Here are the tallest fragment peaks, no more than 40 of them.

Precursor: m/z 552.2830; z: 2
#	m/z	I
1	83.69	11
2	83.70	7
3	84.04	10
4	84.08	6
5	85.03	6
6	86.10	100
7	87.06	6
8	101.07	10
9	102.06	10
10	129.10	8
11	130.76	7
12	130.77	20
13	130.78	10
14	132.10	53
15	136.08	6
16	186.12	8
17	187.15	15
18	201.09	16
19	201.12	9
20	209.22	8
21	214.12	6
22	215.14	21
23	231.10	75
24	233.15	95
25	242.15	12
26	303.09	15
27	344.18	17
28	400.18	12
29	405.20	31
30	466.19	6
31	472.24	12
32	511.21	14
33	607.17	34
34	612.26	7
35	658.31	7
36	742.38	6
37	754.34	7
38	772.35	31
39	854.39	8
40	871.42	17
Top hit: TEIQGENVTL 99%
PTMs: none
Formula: C46H78N12O19
Monoisotopic mass: 1102.5506 Da
Error: +0.8 ppm
Backbone bonds with an ion: 7 of 9
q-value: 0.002
Source protein: CREB-binding protein (CREBBP, Q92793)
Protein positions: 1242-1251
Organism: Homo sapiens
Neutral mass: 1102.551 Da
Residues the ladder does not order: T1-E2, G5-E6
Peak labels:
ion	m/z
y(1)	132.10
y(2)	233.15
b(2)	231.10
b(3)	344.18
b(4)	472.24
b(6)	658.31
b(7)	772.35
b(8)	871.42
y(2)-H2O	215.14
b(7)-H2O	754.34
b(8)-NH3	854.39
internal-NV-CO	186.12
internal-VT	201.12
internal-NV	214.12
internal-IQ	242.15
internal-GENV	400.18
E-H2O immonium	84.04
L/I immonium	86.10
N immonium	87.06
Q immonium	101.07
E immonium	102.06

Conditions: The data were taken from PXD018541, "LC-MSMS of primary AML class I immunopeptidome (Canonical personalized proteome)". Sample: Homo sapiens. The sample: material: leukemic blasts; clinical group: acute myeloid leukemia; extract: MHC class I peptides. Enzyme: none (no digestion step). Acquired on Q Exactive HF.